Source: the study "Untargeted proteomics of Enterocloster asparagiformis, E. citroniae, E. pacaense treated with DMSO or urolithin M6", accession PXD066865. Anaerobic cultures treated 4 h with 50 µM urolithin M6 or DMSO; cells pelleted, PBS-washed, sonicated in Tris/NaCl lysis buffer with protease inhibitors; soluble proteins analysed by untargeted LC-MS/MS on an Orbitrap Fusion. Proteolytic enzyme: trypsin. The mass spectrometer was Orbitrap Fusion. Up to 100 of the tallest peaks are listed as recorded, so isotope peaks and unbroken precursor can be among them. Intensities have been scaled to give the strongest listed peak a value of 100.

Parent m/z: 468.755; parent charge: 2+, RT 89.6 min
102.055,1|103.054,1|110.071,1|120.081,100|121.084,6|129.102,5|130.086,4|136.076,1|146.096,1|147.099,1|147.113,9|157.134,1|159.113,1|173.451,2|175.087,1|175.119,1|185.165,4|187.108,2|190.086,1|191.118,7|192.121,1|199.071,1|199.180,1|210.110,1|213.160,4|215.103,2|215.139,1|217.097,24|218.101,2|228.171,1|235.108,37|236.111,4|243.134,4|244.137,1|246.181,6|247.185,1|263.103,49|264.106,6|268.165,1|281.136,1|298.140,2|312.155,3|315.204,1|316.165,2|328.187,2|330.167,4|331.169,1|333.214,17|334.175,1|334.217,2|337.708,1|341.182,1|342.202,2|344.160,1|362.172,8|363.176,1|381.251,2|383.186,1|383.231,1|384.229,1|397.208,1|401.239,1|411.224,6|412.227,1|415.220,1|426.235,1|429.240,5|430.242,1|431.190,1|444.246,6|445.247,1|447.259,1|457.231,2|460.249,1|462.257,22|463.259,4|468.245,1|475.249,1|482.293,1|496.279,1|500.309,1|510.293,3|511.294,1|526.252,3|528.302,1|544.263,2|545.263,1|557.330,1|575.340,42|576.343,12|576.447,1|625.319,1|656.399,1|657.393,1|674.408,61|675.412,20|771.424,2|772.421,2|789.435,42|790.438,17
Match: FDVLESVK
Reliability: very strong, 99%
Runners-up: none
Modified residues: none; Chemical formula: C43H69N9O14; Monoisotopic mass: 935.4964 Da; Protein match: Class II fructose-1,6-bisphosphate aldolase (fba, A0A3E2VSQ5); Protein positions: 189-196; Measured neutral mass: 935.495 Da; Residues whose order the peaks leave open: none
Interpreted peaks:
102.06 → Imm-E
120.08 → Imm-F
121.08 → Imm-F 13C
129.10 → y1-H2O
130.09 → y1-NH3
147.11 → y1
159.11 → internal-SV-CO
185.17 → internal-VL-CO
187.11 → internal-SV
213.16 → internal-VL
215.10 → internal-DV
215.14 → internal-LE-CO
228.17 → y2-H2O
235.11 → a2
236.11 → a2 13C
243.13 → internal-LE
244.14 → internal-LE 13C
246.18 → y2
247.19 → y2 13C
263.10 → b2
264.11 → b2 13C
312.16 → internal-LES-H2O
315.20 → y3-H2O
328.19 → internal-DVL
330.17 → internal-LES
331.17 → internal-LES 13C
333.21 → y3
334.18 → a3
334.22 → y3 13C
337.71 → y6++
342.20 → internal-VLE
344.16 → b3-H2O
362.17 → b3
363.18 → b3 13C
444.25 → y4-H2O
445.25 → y4-H2O 13C
457.23 → internal-DVLE
462.26 → y4
463.26 → y4 13C
557.33 → y5-H2O
575.34 → y5
576.34 → y5 13C
656.40 → y6-H2O
674.41 → y6
675.41 → y6 13C
771.42 → y7-H2O
772.42 → y7-H2O 13C
789.44 → y7
790.44 → y7 13C